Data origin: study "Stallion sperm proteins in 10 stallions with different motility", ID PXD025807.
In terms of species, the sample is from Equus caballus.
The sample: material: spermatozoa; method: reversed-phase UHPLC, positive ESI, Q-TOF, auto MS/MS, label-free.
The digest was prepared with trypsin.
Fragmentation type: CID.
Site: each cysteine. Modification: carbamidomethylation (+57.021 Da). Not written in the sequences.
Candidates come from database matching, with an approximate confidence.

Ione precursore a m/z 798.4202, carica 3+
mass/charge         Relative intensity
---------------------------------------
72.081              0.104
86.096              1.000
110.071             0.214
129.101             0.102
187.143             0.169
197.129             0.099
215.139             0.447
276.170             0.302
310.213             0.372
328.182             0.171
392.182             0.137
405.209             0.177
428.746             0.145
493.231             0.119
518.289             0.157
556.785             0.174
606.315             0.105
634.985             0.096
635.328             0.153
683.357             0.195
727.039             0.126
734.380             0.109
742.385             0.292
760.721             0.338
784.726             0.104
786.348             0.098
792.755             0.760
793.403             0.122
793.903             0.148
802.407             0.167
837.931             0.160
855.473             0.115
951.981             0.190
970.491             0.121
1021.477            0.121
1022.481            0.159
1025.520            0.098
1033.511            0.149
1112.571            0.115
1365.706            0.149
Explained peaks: 72.081 [imm. V] | 86.096 [imm. L/I] | 110.071 [imm. H] | 187.143 [a2] | 197.129 [b2-H2O] | 215.139 [b2] | 276.170 [y2] | 310.213 [b3-H2O] | 328.182 [y5++] | 392.182 [internal LYD] | 405.209 [y3] | 493.231 [internal TLYD] | 518.289 [y4] | 556.785 [y10++] | 606.315 [b5] | 683.357 [y13++] | 727.039 [y20+++] | 742.385 [y6] | 760.721 [y21+++] | 792.755 [precursor-NH3+++] | 793.403 [y15-H2O++] | 793.903 [y15-NH3++] | 802.407 [y15++] | 837.931 [y16++] | 855.473 [y7] | 951.981 [y18++] | 970.491 [y8] | 1033.511 [y19++] | 1112.571 [y10] | 1365.706 [y13]
Candidate peptides: {"LTLYDIAHTPGVAADLSHIETR": "firm"}
PTMs: none | Elemental formula: C106H169N29O34 | Theoretical neutral mass: 2392.2387 Da | Share of listed intensity explained: 85% | Bonds covered: 16 of 21 | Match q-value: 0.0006 | Protein: Malate dehydrogenase (MDH2, F6TYW4) | Species: Equus caballus | Observed mass: 2392.239 Da | Stretches of unproven order: H8-T9, P10-V12, T21-R22